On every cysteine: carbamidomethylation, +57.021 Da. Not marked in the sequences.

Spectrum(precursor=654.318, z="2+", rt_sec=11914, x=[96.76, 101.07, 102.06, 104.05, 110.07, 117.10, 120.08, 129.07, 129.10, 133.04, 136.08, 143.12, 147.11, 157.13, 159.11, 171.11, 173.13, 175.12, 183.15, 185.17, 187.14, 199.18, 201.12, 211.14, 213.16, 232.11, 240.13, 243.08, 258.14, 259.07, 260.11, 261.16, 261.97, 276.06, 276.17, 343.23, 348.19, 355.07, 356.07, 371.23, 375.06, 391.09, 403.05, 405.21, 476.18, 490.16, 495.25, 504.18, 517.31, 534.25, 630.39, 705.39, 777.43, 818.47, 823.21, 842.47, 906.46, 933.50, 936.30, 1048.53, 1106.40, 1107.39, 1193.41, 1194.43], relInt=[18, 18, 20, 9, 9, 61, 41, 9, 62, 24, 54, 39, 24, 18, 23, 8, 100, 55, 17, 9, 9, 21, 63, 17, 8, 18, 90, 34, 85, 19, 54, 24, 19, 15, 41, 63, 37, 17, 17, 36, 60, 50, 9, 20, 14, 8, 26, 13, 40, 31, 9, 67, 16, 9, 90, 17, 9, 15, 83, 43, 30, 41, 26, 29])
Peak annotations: y1 147.11 | y2 261.16 | y3 348.19 | y4 495.25 | y6 705.39 | y7 818.47 | y8 933.50 | y9 1048.53 | b2 260.11 | b4 490.16 | y1-18 129.10 | a2 232.11 | imm(F) 120.08 | imm(C(cam)) 133.04
Candidate: VCDDLPLFSNK, 99%
Elemental formula: C57H90N14O19S | Monoisotopic mass: 1306.6227 Da | Intensity explained: 22% | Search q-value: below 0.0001 | Precursor neutral mass: 1306.621 Da | Stretches of unproven order: V1-C2, P6-L7

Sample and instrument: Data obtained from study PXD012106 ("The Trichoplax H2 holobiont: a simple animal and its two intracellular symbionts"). Taxonomy: Trichoplax sp. H2. Digested with trypsin. Fragment spectra were generated by HCD and measured on Q Exactive.